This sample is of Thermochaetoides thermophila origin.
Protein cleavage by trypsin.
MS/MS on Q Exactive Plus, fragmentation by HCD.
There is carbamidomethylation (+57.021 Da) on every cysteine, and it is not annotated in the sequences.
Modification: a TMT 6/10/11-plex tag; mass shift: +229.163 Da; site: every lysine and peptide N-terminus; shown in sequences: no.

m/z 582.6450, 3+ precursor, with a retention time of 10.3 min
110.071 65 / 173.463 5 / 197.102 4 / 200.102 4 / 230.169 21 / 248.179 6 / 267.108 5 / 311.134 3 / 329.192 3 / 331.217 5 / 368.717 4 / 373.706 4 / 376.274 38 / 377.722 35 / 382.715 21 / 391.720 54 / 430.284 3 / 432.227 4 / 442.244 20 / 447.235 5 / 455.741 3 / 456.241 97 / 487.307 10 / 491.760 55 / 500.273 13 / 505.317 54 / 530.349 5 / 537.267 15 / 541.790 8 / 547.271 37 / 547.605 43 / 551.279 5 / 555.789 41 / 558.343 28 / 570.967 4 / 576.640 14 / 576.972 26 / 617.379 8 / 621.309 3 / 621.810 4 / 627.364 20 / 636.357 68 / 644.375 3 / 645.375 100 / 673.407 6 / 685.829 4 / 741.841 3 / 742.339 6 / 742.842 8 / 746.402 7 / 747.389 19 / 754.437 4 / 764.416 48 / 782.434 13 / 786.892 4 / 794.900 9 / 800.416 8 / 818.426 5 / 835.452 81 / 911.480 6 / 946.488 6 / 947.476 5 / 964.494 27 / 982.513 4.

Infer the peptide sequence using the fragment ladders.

From precursor m/z 582.6450 and charge 3+, the neutral mass comes to 1744.913 Da.

Start at 19.018 (water plus a proton) and follow the y series from the C-terminus:
y1 376.274: +357.256 = K(+229.16)
y2 505.317: +129.043 = E
y3 636.357: +131.040 = M
y4 764.416: +128.059 = Q
y5 835.452: +71.036 = A
y6 964.494: +129.042 = E
Gap between the last y ion and the whole peptide (MH+): 781.43 = a gap, not read here

b ladder as read from the N-terminus, with a proton (1.007) as the base:
b1 331.217: +330.210 = T with the terminal +229.16
b2 430.284: +99.067 = V
b3 487.307: +57.023 = G
b4 558.343: +71.036 = A
b5 645.375: +87.032 = S
b6 782.434: +137.059 = H
b7 911.480: +129.046 = E
b8 982.513: +71.033 = A

Match: TVGASHEAQMEK, calculated mass 1744.918 Da.

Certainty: 0.99
Fragment matches:
ion	m/z
y1	376.274
y2	505.317
y3	636.357
y4	764.416
y4 2+	382.715
y5	835.452
y6	964.494
y7 2+	551.279
b1	331.217
b2	430.284
b3	487.307
b4	558.343
b5	645.375
b6	782.434
b6 2+	391.720
b7	911.480
b7 2+	456.241
b8	982.513
b8 2+	491.760
b9 2+	555.789
b10 2+	621.309
b11 2+	685.829
y4-H2O	746.402
y4-NH3	747.389
y4-H2O 2+	373.706
y5-NH3	818.426
y6-H2O	946.488
y6-NH3	947.476
b5-H2O	627.364
b7-H2O 2+	447.235
b9-NH3 2+	547.271
a4	530.349
a5	617.379
a6	754.437
precursor-H2O 3+	576.640
precursor-NH3 3+	576.972
internal AQ	200.102
internal HE	267.108
imm(H)	110.071
cleaved tag	230.169
b10 2+ isotope	621.810